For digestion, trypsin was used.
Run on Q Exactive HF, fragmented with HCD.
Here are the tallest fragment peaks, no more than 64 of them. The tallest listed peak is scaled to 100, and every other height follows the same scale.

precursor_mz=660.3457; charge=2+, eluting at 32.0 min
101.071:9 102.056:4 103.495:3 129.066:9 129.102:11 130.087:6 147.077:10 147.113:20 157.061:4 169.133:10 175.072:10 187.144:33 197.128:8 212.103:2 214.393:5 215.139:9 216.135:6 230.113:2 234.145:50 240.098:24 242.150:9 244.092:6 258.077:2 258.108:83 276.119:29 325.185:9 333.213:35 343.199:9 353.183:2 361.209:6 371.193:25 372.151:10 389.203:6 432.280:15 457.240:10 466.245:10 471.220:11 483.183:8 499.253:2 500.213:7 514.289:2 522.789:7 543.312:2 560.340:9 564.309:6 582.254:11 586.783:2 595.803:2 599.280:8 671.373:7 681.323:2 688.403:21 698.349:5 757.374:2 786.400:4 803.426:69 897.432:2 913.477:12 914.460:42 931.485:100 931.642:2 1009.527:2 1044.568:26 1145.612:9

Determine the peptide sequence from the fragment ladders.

The neutral mass of the precursor (m/z 660.3457, 2+) is 1318.677 Da.

y series read C-terminus first; origin at water plus a proton (19.018):
y1 147.113: +128.095 = K
y2 234.145: +87.032 = S
y3 333.213: +99.068 = V
y4 432.280: +99.067 = V
y5 560.340: +128.060 = Q
y6 688.403: +128.063 = Q
y7 803.426: +115.023 = D
y8 931.485: +128.059 = Q
y9 1044.568: +113.083 = L/I
y10 1145.612: +101.044 = T
MH+ minus the last y ion: 174.07 = a mass that would fit S + S

b series | from N-terminus | start H+ (1.007):
b2 175.072: +174.065 = a gap (could be A + C, or S + S, in either order)
b3 276.119: +101.047 = T
b4 389.203: +113.084 = L/I

Sequence with mass gaps: {174.065}TLQDQQVVSK. I and L are not distinguished.

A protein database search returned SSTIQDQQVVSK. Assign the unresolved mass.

174.065: SS, 174.064 by calculation
Its calculated mass is 1318.673 Da, and the precursor gives 1318.677.

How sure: 0.99
Marked peaks: 931.485 y8 | 258.108 b3-H2O | 803.426 y7 | 234.145 y2 | 914.460 y8-NH3 | 333.213 y3 | 187.144 TI-CO internal | 276.119 b3 | 1044.568 y9 | 371.193 b4-H2O | 688.403 y6 | 147.113 y1 | 432.280 y4 | 913.477 y8-H2O | 129.102 y1-H2O | 471.220 DQQV internal | 372.151 QDQ internal | 466.245 y8^2 | 175.072 b2 | 147.077 a2 | 457.240 y8-H2O^2 | 325.185 TIQ-H2O internal | 215.139 TI internal | 343.199 TIQ internal | 560.340 y5 | 101.071 Imm-Q | 1145.612 y10 | 242.150 IQ internal | 197.128 TI-H2O internal | 500.213 QDQQ internal | 522.789 y9^2 | 671.373 y6-NH3 | 389.203 b4 | 130.087 y1-NH3 | 361.209 a4 | 564.309 y10-H2O^2 | 216.135 y2-H2O | 244.092 QD internal | 157.061 b2-H2O | 786.400 y7-NH3 | 499.253 b5-H2O | 543.312 y5-NH3